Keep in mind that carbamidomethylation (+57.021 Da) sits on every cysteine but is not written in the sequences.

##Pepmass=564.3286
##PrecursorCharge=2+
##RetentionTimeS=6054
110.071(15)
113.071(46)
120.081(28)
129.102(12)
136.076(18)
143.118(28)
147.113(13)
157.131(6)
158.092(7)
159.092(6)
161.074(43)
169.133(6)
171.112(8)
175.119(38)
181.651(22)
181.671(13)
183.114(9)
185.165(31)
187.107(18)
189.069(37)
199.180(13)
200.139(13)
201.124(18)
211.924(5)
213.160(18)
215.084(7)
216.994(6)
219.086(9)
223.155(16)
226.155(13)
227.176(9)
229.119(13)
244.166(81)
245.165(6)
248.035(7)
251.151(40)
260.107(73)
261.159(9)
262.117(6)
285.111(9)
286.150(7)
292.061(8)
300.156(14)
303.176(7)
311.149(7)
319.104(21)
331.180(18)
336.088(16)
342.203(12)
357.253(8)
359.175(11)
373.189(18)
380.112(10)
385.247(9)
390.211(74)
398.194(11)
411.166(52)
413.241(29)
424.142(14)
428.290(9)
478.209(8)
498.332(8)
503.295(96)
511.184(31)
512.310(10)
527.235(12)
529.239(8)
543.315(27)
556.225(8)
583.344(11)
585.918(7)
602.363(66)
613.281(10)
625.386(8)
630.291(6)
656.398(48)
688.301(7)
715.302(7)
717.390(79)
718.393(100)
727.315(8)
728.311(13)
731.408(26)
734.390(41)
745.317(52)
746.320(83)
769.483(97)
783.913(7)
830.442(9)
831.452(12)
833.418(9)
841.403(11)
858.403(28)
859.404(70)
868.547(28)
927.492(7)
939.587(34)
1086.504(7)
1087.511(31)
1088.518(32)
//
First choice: GMAVLLDALPK, probability 99%
Error: +0.6 ppm
Share of listed intensity explained: 27%
Bonds covered: 9 of 10
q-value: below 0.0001
From protein: Phosphatidyl-myo-inositol mannosyltransferase (pimA, P9WMZ5)
Residues: 203-213
Precursor neutral mass: 1126.643 Da
Order not shown by the fragments: G1-M2
Fragment annotation: {"769.483": "y7", "244.166": "y2", "260.107": "b3", "656.398": "y6", "161.074": "a2", "189.069": "b2", "939.587": "y9", "413.241": "LLDA internal", "868.547": "y8", "543.315": "y5", "331.180": "a4", "300.156": "LDA internal", "147.113": "y1", "226.155": "y2-H2O", "129.102": "y1-H2O", "342.203": "LLD internal", "359.175": "b4", "428.290": "y4", "385.247": "y7(2+)", "357.253": "y3"}
Probably mixed in: HLYDTDLLDVLSQR, 3+, precursor 563.29. Ions: y1 175.119, b2 251.151, y2 303.176, y3 390.211, y4 503.295, b4 529.239, y5 602.363, b5 630.291, y6 717.390, b6 745.317, b7 858.403

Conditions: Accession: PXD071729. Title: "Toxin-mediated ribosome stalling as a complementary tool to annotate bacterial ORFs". organism=Mycobacterium tuberculosis H37Rv. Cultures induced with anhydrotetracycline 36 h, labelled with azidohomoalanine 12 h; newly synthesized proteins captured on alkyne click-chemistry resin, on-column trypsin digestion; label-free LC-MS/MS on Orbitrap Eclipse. Peptides were produced with trypsin as the protease. The instrument used was Orbitrap Eclipse.